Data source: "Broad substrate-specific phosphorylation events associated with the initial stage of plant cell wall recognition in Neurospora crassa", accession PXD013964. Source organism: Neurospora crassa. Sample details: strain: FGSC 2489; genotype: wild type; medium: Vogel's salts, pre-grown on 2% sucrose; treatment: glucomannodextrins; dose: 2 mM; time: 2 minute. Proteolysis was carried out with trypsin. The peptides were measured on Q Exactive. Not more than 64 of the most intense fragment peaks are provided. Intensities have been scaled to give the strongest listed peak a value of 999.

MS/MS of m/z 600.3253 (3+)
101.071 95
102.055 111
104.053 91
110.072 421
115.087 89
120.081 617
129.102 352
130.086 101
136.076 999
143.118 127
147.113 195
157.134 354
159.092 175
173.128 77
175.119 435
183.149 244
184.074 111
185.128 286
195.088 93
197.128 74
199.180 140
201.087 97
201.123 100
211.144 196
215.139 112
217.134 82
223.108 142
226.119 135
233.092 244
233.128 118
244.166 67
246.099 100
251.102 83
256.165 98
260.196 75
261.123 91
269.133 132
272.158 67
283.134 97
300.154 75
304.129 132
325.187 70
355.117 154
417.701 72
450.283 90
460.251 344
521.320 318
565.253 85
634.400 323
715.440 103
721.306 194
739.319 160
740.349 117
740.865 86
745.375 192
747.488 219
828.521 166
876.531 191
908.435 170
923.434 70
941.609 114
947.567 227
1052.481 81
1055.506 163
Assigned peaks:
m/z 175.119: y1 +R
m/z 450.283: y3 +FK
m/z 521.320: y4 +A
m/z 634.400: y5 +L
m/z 747.488: y6 +L
m/z 876.531: y7 +E
m/z 947.567: y8 +A
m/z 195.088: b2 +HG
m/z 355.117: b3 +C[+57.0215]
m/z 565.253: b5 +PL
m/z 283.134: b5(2+)
m/z 739.319: b7 +SS
m/z 923.434: b9 +LA
m/z 1052.481: b10 +E
m/z 217.134: y3-NH3(2+)
m/z 721.306: b7-H2O
m/z 417.701: b8-H2O(2+)
m/z 272.158: internal SLA
m/z 102.055: imm E
m/z 110.072: imm H
m/z 120.081: imm F
Top hit: HGC[+57.0215]PLSSLAELLAFKR
Assignment confidence: very high, 99%
Modified residues: carbamidomethylation on C3; Formula: C80H131N23O22S; Mass error: -1.1 ppm; Organism: Neurospora crassa; Measured neutral mass: 1797.954 Da